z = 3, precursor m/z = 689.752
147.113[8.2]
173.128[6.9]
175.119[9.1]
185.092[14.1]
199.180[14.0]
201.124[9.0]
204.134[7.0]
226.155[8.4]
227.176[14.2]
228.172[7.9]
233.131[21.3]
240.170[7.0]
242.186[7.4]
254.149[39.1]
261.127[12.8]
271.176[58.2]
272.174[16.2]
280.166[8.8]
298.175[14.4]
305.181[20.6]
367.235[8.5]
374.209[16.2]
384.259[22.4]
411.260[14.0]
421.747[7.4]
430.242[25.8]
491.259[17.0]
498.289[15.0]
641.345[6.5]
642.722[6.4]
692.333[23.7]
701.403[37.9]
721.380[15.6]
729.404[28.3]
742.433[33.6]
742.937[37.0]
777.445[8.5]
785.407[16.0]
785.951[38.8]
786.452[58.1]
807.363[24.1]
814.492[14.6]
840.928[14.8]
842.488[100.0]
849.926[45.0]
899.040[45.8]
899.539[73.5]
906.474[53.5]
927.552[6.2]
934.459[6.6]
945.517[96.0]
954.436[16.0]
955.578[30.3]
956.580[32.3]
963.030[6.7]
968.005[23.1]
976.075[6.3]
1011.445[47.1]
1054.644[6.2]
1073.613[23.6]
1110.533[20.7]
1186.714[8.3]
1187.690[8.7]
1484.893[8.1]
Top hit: (carb)-VKLLSPSILKPFPLWTGK
Estimated confidence: very strong
Runners-up: -
PTMs: carbamylation on the N-terminus
Elemental formula: C101H163N23O23
Calculated mass: 2066.2292 Da
Intensity explained: 54%
Residues whose order the peaks leave open: V1-K2, P6-I8, P11-F12, P13-L14
Explained peaks: 147.11 y1 +K, 204.13 y2 +G, 305.18 y3 +T, 491.26 y4 +W, 701.40 y6 +PL, 945.52 y8 +PF, 1073.61 y9 +K, 1186.71 y10 +L, 742.43 y13++ +PSI, 785.95 y14++ +S, 842.49 y15++ +L, 899.04 y16++ +L, 271.18 b2 +(carb)-VK, 384.26 b3 +L, 777.45 y14-NH3++, 254.15 b2-NH3, 367.24 b3-NH3, 240.17 b4-H2O++, 280.17 internal LSP-H2O, 298.18 internal LSP, 411.26 internal LLSP, 641.35 internal PFPLW, 742.94 y13++ 13C, 786.45 y14++ 13C, 899.54 y16++ 13C

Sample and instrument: The biological source of the sample is Homo sapiens. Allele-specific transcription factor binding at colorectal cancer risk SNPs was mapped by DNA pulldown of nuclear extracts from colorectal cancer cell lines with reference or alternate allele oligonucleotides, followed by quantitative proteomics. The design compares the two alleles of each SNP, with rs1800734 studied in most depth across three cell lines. Recorded for this sample: strain: LoVo. Proteolysis: trypsin. Fragmentation type: HCD.